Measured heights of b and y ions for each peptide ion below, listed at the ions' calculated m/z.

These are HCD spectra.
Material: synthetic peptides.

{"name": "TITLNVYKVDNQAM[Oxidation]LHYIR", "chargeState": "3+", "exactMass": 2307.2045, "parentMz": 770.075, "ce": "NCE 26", "ions": [[215.1390, 50, "b(2)"], [316.1867, 20, "b(3)"], [451.2664, 10, "y(3)"], [581.2953, 10, "y(9)^2+"], [588.3253, 10, "y(4)"], [752.3904, 20, "y(12)^2+"], [833.9221, 40, "y(13)^2+"], [848.4447, 10, "y(6)"], [883.4564, 20, "y(14)^2+"], [940.4778, 60, "y(15)^2+"], [997.0198, 20, "y(16)^2+"], [1047.5404, 100, "y(8)"]]}

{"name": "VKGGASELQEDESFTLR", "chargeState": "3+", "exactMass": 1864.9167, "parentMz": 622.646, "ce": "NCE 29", "ions": [[175.1190, 14, "y(1)"], [228.1707, 7, "b(2)"], [268.6632, 2, "y(4)^2+"], [288.2030, 10, "y(2)"], [315.1663, 3, "b(7)^2+"], [371.7083, 7, "b(8)^2+"], [389.2507, 29, "y(3)"], [413.2507, 3, "b(5)"], [435.7376, 6, "b(9)^2+"], [500.2827, 4, "b(6)"], [536.3191, 28, "y(4)"], [557.7724, 7, "b(11)^2+"], [623.3511, 100, "y(5)"], [629.3253, 60, "b(7)"], [742.4094, 39, "b(8)"], [752.3937, 44, "y(6)"], [867.4207, 71, "y(7)"], [870.4680, 18, "b(9)"], [883.9314, 2, "y(16)^2+"], [996.4633, 77, "y(8)"], [999.5106, 3, "b(10)"], [1114.5375, 8, "b(11)"], [1124.5219, 18, "y(9)"]]}

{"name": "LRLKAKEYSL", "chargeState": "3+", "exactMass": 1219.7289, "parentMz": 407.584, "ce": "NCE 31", "ions": [[132.1019, 100, "y(1)"], [219.1339, 25, "y(2)"], [270.1924, 28, "b(2)"], [291.7079, 9, "b(5)^2+"], [320.1711, 10, "y(5)^2+"], [355.7554, 23, "b(6)^2+"], [383.2765, 9, "b(3)"], [420.2767, 25, "b(7)^2+"], [501.8084, 30, "b(8)^2+"], [511.3715, 24, "b(4)"], [545.3244, 72, "b(9)^2+"], [582.4086, 14, "b(5)"], [710.5035, 12, "b(6)"], [839.5461, 11, "b(7)"]]}

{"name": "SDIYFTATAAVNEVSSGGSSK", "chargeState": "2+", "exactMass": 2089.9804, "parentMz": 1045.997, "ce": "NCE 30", "ions": [[203.0663, 6, "b(2)"], [234.1448, 16, "y(2)"], [316.1503, 99, "b(3)"], [378.1983, 9, "y(4)"], [435.2198, 36, "y(5)"], [479.2137, 22, "b(4)"], [522.2518, 43, "y(6)"], [609.2839, 100, "y(7)"], [626.2820, 21, "b(5)"], [708.3522, 44, "y(8)"], [727.3297, 6, "b(6)"], [798.3668, 5, "b(7)"], [837.3948, 27, "y(9)"], [951.4378, 81, "y(10)"], [1002.4814, 7, "y(20)^2+"], [1041.4888, 7, "b(10)"], [1050.5062, 74, "y(11)"], [1121.5433, 97, "y(12)"], [1192.5804, 72, "y(13)"], [1293.6281, 73, "y(14)"], [1364.6652, 55, "y(15)"], [1465.7129, 46, "y(16)"], [1612.7812, 23, "y(17)"]]}

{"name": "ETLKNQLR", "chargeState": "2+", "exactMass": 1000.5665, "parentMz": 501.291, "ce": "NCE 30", "ions": [[175.1190, 26, "y(1)"], [231.0975, 16, "b(2)"], [288.2030, 9, "y(2)"], [329.7034, 26, "y(5)^2+"], [386.2454, 32, "y(6)^2+"], [416.2616, 18, "y(3)"], [436.7693, 24, "y(7)^2+"], [472.2766, 6, "b(4)"], [530.3045, 100, "y(4)"], [658.3995, 62, "y(5)"], [771.4835, 33, "y(6)"]]}